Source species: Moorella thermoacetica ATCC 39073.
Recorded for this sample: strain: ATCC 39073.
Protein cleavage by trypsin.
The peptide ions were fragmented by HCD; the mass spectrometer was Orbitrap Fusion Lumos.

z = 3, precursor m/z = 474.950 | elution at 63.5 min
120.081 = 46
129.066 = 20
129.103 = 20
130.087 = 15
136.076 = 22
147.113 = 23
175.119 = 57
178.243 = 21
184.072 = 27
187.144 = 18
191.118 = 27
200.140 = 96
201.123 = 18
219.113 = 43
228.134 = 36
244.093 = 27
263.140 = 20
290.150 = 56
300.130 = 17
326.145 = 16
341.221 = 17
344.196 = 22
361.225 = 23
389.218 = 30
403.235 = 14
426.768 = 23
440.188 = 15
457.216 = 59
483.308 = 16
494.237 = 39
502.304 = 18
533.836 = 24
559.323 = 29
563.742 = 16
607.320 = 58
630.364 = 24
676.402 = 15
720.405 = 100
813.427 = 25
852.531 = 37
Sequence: AGDLTISHLVVAVK
Estimated confidence: confident, 99%
Modifications: none | Intensity explained: 18% | Backbone bonds with an ion: 7 of 13 | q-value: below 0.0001 | Protein's organism: Moorella thermoacetica | Observed mass: 1421.828 Da | Residues whose order the peaks leave open: S7-V13
Peak assignments: y8 852.531 | b3 244.093 | y10++ 533.836 | y1 147.113 | y8++ 426.768 | y1-H2O 129.103 | b2 129.066 | y9++ 483.308 | y1-NH3 130.087 | y13++ 676.402